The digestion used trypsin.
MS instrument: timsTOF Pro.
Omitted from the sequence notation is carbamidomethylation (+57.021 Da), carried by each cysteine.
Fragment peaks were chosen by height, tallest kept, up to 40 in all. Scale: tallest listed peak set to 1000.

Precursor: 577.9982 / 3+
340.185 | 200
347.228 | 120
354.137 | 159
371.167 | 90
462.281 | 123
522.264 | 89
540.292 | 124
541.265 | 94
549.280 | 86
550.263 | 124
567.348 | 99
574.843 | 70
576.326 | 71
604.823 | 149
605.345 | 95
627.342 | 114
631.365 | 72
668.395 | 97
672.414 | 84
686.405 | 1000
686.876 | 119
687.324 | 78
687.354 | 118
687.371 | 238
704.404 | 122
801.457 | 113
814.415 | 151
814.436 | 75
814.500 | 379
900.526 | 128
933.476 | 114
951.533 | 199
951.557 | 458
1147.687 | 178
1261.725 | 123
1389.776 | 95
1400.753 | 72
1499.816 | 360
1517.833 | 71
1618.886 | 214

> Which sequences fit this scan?
LTQQNPVHKPIEVTK
Confidence in the match: 99%
Alternative assignments: nothing close

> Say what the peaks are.
y6 at 686.41; y8 at 951.56; y7 at 814.50; y13-H2O at 1499.82; y14 at 1618.89; int PIE at 340.19; y10 at 1147.69; int PVHK at 462.28; y11 at 1261.73; y3 at 347.23; y12-NH3++ at 686.88; y6-H2O at 668.40; y12 at 1389.78; int QQN at 371.17; int PVHKPI at 672.41; y11++ at 631.37; y13 at 1517.83

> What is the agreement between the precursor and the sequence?
By calculation the m/z is 577.9966, which means an error of +2.8 ppm.